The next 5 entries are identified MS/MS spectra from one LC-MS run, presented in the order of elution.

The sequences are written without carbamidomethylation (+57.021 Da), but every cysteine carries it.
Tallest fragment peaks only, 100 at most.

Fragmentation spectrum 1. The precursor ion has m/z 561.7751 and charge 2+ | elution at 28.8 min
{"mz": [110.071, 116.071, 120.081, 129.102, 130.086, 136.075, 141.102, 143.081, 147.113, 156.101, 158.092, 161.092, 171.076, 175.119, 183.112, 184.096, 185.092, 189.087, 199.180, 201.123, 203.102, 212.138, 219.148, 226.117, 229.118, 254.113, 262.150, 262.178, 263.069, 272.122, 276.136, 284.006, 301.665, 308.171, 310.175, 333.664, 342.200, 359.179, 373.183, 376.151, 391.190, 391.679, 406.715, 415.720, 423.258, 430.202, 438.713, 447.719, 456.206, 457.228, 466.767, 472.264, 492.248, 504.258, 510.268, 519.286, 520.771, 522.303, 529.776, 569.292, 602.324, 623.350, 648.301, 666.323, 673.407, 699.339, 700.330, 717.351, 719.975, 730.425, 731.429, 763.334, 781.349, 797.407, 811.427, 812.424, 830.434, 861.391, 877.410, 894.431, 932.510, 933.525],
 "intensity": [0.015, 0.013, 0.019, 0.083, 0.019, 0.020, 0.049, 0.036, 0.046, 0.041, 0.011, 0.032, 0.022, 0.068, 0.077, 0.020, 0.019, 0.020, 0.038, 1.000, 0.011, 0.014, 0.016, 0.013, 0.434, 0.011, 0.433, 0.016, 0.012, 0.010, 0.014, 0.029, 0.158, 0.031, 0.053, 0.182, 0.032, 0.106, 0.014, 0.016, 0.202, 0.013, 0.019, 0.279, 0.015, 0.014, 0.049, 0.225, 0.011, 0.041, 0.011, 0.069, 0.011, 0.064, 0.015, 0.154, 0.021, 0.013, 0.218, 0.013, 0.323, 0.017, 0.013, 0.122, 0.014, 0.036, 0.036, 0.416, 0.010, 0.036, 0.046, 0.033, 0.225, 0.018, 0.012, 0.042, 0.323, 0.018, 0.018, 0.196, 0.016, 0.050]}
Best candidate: DILDM(ox)KESR
Estimated confidence: very high
Alternative assignments: nothing close
Molecular formula: C45H79N13O18S; Calculated mass: 1121.5387 Da; Source protein: CST complex subunit STN1 (STN1, Q9H668); Protein positions: 33-41; Precursor neutral mass: 1121.536 Da
Annotation: y1-NH3 (158.092) | y1 (175.119) | a2 (201.123) | b2 (229.118) | y2 (262.150) | internal DM(ox) (263.069) | internal M(ox)K (276.136) | y5-CH4SO(2+) (301.665) | y5(2+) (333.664) | b3 (342.200) | y3-H2O (373.183) | internal LDM(ox) (376.151) | y3 (391.190) | y7-CH4SO(2+) (415.720) | y7-H2O(2+) (438.713) | y7(2+) (447.719) | b4 (457.228) | y8-CH4SO(2+) (472.264) | y8(2+) (504.258) | y4 (519.286) | precursor-CH4SO(2+) (529.776) | y5-CH4SO (602.324) | y5 (666.323) | y6-CH4SO (717.351) | y6-H2O (763.334) | y6 (781.349) | y7-CH4SO (830.434) | b7 (861.391) | y7-NH3 (877.410) | y7 (894.431)

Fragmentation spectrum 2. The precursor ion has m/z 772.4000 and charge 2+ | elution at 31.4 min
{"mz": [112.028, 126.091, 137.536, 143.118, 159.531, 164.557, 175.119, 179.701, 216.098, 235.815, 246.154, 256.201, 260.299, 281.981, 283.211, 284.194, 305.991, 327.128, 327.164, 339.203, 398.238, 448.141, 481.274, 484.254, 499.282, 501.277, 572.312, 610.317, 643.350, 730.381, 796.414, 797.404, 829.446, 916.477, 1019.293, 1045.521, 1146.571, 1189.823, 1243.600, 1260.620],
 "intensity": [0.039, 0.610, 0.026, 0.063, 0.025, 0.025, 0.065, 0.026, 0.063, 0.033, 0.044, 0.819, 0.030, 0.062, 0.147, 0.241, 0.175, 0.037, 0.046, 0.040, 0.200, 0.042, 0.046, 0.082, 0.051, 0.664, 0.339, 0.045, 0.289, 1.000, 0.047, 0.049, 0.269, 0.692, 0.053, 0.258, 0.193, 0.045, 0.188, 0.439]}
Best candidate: (ac)-KLNTESVSAAPSAAR
Estimated confidence: high
Alternative assignments: nothing close
Molecular formula: C64H110N20O24; Calculated mass: 1542.8002 Da; Source protein: CST complex subunit STN1 (STN1, Q9H668); Protein positions: 91-105; Precursor neutral mass: 1542.785 Da
Annotation: a1 (143.118) | y1 (175.119) | internal NT (216.098) | y2 (246.154) | a2 (256.201) | b2 (284.194) | internal SAAP (327.164) | b3 (398.238) | b4-H2O (481.274) | y5-NH3 (484.254) | b4 (499.282) | y5 (501.277) | y6 (572.312) | b5-H2O (610.317) | y7 (643.350) | y8 (730.381) | b7-H2O (796.414) | b7-NH3 (797.404) | y9 (829.446) | y10 (916.477) | y11 (1045.521) | y12 (1146.571) | y13-NH3 (1243.600) | y13 (1260.620)

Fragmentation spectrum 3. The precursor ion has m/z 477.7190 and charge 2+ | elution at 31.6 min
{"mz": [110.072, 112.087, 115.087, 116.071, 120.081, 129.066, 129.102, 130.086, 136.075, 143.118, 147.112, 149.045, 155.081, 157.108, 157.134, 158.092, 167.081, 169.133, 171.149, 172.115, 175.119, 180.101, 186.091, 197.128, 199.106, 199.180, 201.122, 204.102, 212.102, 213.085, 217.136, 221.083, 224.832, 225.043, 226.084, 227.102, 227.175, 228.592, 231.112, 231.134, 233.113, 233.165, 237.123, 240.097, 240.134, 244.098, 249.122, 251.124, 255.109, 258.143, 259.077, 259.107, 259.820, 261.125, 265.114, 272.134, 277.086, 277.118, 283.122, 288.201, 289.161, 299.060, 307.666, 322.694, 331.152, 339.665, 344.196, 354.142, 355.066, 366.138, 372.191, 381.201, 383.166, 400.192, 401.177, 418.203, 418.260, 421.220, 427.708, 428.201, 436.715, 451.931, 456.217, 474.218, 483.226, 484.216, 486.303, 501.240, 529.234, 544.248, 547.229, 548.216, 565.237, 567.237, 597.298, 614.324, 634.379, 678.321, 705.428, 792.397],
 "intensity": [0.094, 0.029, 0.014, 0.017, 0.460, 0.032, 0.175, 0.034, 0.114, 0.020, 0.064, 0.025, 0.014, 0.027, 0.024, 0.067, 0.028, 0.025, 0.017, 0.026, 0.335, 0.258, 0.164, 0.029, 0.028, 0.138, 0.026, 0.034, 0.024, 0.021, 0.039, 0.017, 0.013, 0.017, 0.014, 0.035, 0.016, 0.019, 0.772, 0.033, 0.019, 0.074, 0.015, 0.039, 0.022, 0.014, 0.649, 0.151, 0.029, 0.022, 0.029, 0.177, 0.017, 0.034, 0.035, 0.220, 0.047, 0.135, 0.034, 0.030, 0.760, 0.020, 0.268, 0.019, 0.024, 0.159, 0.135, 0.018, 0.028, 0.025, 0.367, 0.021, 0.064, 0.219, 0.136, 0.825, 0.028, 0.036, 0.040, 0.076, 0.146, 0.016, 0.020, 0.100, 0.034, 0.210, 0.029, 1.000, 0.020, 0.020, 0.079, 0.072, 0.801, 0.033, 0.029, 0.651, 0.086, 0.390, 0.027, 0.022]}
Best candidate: EFLM(ox)ENR
Estimated confidence: very high
Alternative assignments: nothing close
Molecular formula: C40H63N11O14S; Calculated mass: 953.4277 Da; Source protein: CST complex subunit STN1 (STN1, Q9H668); Protein positions: 214-220; Precursor neutral mass: 953.423 Da
Annotation: Imm-R-NH3 (112.087) | Imm-F (120.081) | y1-H2O (157.108) | y1-NH3 (158.092) | y1 (175.119) | a2 (249.122) | y4-CH4SO(2+) (251.124) | b2-H2O (259.107) | internal LM(ox) (261.125) | y2-NH3 (272.134) | internal M(ox)E (277.086) | b2 (277.118) | y4(2+) (283.122) | y2 (289.161) | y5-CH4SO(2+) (307.666) | y5-NH3(2+) (331.152) | y5(2+) (339.665) | b3-H2O (372.191) | y3-H2O (400.192) | y3-NH3 (401.177) | y3 (418.203) | y4-CH4SO (501.240) | y4-H2O (547.229) | y4-NH3 (548.216) | y4 (565.237) | y5-CH4SO (614.324) | y5 (678.321)

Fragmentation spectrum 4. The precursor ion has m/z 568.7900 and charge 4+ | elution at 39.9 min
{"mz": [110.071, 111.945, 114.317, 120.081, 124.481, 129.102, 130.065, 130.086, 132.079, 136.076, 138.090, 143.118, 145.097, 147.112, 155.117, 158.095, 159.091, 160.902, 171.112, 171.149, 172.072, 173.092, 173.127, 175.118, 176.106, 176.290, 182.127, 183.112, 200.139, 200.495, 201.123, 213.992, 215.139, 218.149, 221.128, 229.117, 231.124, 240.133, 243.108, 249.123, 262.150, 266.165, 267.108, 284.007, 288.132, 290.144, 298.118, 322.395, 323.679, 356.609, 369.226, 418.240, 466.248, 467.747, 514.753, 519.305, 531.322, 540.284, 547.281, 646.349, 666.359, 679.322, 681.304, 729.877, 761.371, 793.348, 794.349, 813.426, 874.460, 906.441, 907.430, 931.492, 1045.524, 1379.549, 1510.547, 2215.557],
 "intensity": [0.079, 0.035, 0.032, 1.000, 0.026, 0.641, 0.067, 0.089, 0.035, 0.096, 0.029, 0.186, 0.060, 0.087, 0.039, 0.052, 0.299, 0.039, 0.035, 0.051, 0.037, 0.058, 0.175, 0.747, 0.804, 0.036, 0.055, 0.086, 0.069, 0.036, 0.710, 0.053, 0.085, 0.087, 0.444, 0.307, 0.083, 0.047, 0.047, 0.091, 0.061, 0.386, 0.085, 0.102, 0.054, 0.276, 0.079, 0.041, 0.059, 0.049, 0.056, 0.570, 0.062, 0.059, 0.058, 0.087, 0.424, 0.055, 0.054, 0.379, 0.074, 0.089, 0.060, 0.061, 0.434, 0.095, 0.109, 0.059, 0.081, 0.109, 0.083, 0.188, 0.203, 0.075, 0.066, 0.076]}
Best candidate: FTGIKHEWQVNGLDDIKDR selected as M+1
Estimated confidence: high
Alternative assignments: nothing close
Molecular formula: C101H155N29O31; Calculated mass: 2270.1444 Da; Source protein: Cofilin-2 (CFL2, Q9Y281); Protein positions: 128-146; Precursor neutral mass: 2271.131 Da (M+1 peak)
Annotation: Imm-H (110.071) | Imm-F (120.081) | internal GI-CO (143.118) | Imm-W (159.091) | internal GI (171.112) | internal NG (172.072) | y1 (175.118) | internal LD-CO (201.123) | a2 (221.128) | internal LD (229.117) | b2 (249.123) | y4(2+) (266.165) | internal HE (267.108) | b3-H2O (288.132) | y2 (290.144) | y5(2+) (323.679) | y3 (418.240) | y8(2+) (466.248) | y9-NH3(2+) (514.753) | y4 (531.322) | y5 (646.349) | y12(2+) (729.877) | y6 (761.371) | b7 (813.426) | y7 (874.460) | y8 (931.492) | y9 (1045.524)

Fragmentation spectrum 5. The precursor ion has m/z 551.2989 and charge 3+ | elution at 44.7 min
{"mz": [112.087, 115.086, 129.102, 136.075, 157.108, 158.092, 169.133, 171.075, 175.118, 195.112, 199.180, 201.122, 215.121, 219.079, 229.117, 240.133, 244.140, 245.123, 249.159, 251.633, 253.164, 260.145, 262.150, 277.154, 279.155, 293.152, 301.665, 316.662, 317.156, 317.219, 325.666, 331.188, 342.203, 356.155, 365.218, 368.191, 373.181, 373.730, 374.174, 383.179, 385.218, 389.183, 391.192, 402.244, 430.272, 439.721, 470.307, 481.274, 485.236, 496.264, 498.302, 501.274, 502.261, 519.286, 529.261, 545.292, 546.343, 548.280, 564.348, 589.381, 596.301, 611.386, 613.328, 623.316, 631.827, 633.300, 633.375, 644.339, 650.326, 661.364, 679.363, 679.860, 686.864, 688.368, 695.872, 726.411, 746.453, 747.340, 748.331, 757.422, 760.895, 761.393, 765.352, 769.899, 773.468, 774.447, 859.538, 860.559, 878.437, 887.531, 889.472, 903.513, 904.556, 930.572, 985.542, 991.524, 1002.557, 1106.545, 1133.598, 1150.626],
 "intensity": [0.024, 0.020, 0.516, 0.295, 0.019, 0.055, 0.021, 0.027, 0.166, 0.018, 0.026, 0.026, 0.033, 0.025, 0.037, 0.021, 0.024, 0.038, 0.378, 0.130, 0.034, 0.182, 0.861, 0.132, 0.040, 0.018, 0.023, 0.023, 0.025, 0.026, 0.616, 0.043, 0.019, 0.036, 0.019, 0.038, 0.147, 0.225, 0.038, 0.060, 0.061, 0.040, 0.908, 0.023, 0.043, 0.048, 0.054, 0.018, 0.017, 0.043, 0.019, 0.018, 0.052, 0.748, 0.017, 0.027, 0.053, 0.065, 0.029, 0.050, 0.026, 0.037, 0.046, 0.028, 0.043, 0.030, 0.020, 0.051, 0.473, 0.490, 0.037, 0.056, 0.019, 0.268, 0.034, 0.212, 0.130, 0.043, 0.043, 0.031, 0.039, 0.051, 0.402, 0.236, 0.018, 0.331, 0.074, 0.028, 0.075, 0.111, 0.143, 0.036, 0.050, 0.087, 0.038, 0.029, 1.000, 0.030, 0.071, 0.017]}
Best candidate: LYIRDILDMKESR
Estimated confidence: very high
Alternative assignments: nothing close
Molecular formula: C72H122N20O22S; Calculated mass: 1650.8763 Da; Source protein: CST complex subunit STN1 (STN1, Q9H668); Protein positions: 29-41; Precursor neutral mass: 1650.875 Da
Annotation: Imm-R-NH3 (112.087) | Imm-Y (136.075) | y1-H2O (157.108) | y1-NH3 (158.092) | y1 (175.118) | internal DI-CO (201.122) | internal DI (229.117) | y2-H2O (244.140) | y2-NH3 (245.123) | a2 (249.159) | y4-NH3(2+) (251.633) | y4(2+) (260.145) | y2 (262.150) | b2 (277.154) | y5-H2O(2+) (316.662) | y5-NH3(2+) (317.156) | y5(2+) (325.666) | b5(2+) (331.188) | internal DIL (342.203) | y3-H2O (373.181) | y6(2+) (383.179) | internal IRD (385.218) | internal MKE (389.183) | y3 (391.192) | y7(2+) (439.721) | y8(2+) (496.264) | internal IRDI (498.302) | y4-H2O (501.274) | y4-NH3 (502.261) | y4 (519.286) | precursor-H2O(3+) (545.292) | internal YIRD (548.280) | y10-NH3(2+) (623.316) | y10(2+) (631.827) | y5-NH3 (633.300) | b5-NH3 (644.339) | y5 (650.326) | b5 (661.364) | y11-H2O(2+) (679.363) | y11-NH3(2+) (679.860) | b11-H2O(2+) (686.864) | y11(2+) (688.368) | b11(2+) (695.872) | a6 (746.453) | y6-H2O (747.340) | y6-NH3 (748.331) | b6-NH3 (757.422) | y12-H2O(2+) (760.895) | y12-NH3(2+) (761.393) | y6 (765.352) | y12(2+) (769.899) | b6 (774.447) | a7 (859.538) | y7 (878.437) | b7 (887.531) | y8 (991.524) | b8 (1002.557) | y9 (1106.545) | b9 (1133.598)

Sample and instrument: This sample is of Homo sapiens origin. Enzyme: trypsin. Precursor fragmentation: HCD.